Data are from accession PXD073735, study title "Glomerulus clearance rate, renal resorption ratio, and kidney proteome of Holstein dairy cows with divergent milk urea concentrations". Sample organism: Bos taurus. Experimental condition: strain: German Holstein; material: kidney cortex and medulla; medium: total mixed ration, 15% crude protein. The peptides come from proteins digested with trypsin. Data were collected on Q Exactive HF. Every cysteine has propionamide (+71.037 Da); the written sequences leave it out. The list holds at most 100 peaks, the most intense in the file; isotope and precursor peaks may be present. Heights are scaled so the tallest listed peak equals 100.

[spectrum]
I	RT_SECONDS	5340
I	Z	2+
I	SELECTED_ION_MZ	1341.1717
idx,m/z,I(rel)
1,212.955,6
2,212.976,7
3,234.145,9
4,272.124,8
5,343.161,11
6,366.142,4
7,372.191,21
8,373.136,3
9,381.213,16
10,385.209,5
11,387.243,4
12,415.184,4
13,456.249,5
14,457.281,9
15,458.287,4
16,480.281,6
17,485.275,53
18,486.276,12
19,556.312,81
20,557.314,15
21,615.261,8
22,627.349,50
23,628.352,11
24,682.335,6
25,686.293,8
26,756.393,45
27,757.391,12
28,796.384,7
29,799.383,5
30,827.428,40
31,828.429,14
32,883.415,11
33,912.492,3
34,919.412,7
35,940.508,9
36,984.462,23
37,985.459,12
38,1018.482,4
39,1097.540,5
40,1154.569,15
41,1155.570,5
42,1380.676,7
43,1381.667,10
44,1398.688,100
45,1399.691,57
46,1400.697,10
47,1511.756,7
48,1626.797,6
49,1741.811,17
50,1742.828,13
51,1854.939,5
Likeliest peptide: [Gln->pyro-Glu]-QFLLAAEAIDDIPFGITSNSDVFSK 0.99
PTMs: cyclisation to pyroglutamate on the N-terminus
Formula: C123H185N27O40
Calculated mass: 2680.3272 Da
Mass error: +0.6 ppm
Intensity explained: 91%
Bonds covered: 18 of 24
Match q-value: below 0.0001
From protein: Protein disulfide-isomerase (P4HB, F6Q9Q9)
Residues: 228-252
Protein's organism: Bos taurus
Precursor neutral mass: 2680.329 Da
Peak labels: y13 = 1398.688; b5 = 556.312; y13 isotope = 1399.691; b4 = 485.275; b6 = 627.349; b7 = 756.393; b8 = 827.428; y9 = 984.462; b3 = 372.191; y16 = 1741.811; y3 = 381.213; y11 = 1154.569; b5 isotope = 557.314; b8 isotope = 828.429; y16 isotope = 1742.828; b4 isotope = 486.276; b7 isotope = 757.391; y9 isotope = 985.459; internal-AAEA = 343.161; y8 = 883.415; b6 isotope = 628.352; y13 2nd isotope = 1400.697; y13-17 = 1381.667; b9 = 940.508; a4 = 457.281; y2 = 234.145; internal-AAE = 272.124; y13-18 = 1380.676; y7 = 796.384; y4 = 480.281; y6 = 682.335; y15 = 1626.797; internal-LAAE = 385.209; y11 isotope = 1155.570; y10 = 1097.540; a4 isotope = 458.287; internal-AIDD = 415.184